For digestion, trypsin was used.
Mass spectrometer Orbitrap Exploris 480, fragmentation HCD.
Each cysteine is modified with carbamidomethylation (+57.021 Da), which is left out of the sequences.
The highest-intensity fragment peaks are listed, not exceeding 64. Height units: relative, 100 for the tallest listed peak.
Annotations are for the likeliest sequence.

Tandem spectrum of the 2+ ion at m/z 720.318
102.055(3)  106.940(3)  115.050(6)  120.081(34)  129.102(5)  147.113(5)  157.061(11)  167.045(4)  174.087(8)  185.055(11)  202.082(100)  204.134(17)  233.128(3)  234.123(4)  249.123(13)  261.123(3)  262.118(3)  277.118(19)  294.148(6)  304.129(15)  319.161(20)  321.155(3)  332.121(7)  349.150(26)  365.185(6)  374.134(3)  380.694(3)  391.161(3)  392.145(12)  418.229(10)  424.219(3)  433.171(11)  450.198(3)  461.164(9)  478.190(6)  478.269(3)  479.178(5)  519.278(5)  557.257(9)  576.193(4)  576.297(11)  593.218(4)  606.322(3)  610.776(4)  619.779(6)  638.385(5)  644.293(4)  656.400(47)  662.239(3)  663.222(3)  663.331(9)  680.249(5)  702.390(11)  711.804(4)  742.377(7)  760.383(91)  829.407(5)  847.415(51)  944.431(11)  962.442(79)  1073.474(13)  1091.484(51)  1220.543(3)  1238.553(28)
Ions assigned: y1 +K at 147.113, y2 +G at 204.134, y3 +D at 319.161, y4 +V at 418.229, y5 +T at 519.278, y6 +G at 576.297, y7 +S at 663.331, y8 +P at 760.383, y8²⁺ at 380.694, y9 +S at 847.415, y10 +D at 962.442, y11 +E at 1091.484, y12 +F at 1238.553, y12²⁺ at 619.779, b2 +SN at 202.082, b3 +F at 349.150, b4 +E at 478.190, b5 +D at 593.218, b6 +S at 680.249, y1-H2O at 129.102, y8-H2O at 742.377, y9-H2O at 829.407, y10-H2O at 944.431, y11-H2O at 1073.474, y12-H2O at 1220.543, y12-H2O²⁺ at 610.776, b2-NH3 at 185.055, b3-NH3 at 332.121, b4-NH3 at 461.164, b5-NH3 at 576.193, b6-H2O at 662.239, b6-NH3 at 663.222, a2 at 174.087, a3 at 321.155, a4 at 450.198, parent-NH3²⁺ at 711.804, internal-NF-CO at 234.123, internal-FE-CO at 249.123, internal-NF at 262.118, internal-FE at 277.118, internal-FED-H2O at 374.134, internal-NFE at 391.161, internal-FED at 392.145, internal-FEDS at 479.178, internal-PSGTVD at 557.257, immonium E at 102.055, immonium F at 120.081
Peptide call: SNFEDSPSGTVDGK
Match probability: 99%
PTMs: none
Explained intensity: 84%
Bonds covered: 12 of 13
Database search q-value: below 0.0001
Observed mass: 1438.621 Da